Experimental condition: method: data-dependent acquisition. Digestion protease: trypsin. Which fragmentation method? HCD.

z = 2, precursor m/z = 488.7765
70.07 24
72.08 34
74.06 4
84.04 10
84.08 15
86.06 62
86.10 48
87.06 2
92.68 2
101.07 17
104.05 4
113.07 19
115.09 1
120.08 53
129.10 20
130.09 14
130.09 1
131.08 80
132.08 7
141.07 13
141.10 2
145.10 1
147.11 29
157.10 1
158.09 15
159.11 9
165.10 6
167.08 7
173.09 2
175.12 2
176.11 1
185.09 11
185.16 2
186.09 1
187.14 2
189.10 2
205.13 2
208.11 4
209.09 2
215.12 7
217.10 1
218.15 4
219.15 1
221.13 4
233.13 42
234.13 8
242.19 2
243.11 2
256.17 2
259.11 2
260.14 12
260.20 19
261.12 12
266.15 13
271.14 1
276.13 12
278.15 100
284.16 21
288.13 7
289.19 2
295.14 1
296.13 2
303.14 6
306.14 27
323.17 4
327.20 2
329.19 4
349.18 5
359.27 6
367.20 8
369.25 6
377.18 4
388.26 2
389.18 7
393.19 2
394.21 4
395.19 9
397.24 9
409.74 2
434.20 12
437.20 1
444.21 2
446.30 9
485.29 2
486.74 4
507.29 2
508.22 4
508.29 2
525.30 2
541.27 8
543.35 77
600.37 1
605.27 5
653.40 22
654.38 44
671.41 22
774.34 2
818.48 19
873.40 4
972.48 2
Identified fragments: 147.11 -> y1 +K | 260.20 -> y2 +L | 359.27 -> y3 +V | 446.30 -> y4 +S | 543.35 -> y5 +P | 671.41 -> y6 +Q | 818.48 -> y7 +F | 409.74 -> y7++ | 306.14 -> b2 +(cam)-TF | 434.20 -> b3 +Q | 129.10 -> y1-H2O | 130.09 -> y1-NH3 | 242.19 -> y2-H2O | 653.40 -> y6-H2O | 654.38 -> y6-NH3 | 327.20 -> y6-H2O++ | 288.13 -> b2-H2O | 131.08 -> a1 | 278.15 -> a2 | 157.10 -> internal PS-CO | 167.08 -> internal PS-H2O | 185.09 -> internal PS | 266.15 -> internal PSV-H2O | 276.13 -> internal FQ | 284.16 -> internal PSV | 397.24 -> internal PSVL | 70.07 -> imm(P) | 72.08 -> imm(V) | 74.06 -> imm(T) | 84.04 -> imm(Q-NH3) | 84.08 -> imm(K-NH3) | 86.10 -> imm(L/I) | 101.07 -> imm(Q) | 120.08 -> imm(F)
Sequence: (cam)-TFQPSVLK
Confidence in the match: 85%
Other contenders: nothing close
Chemical formula: C45H73N11O13
Precursor mass error: -0.5 ppm
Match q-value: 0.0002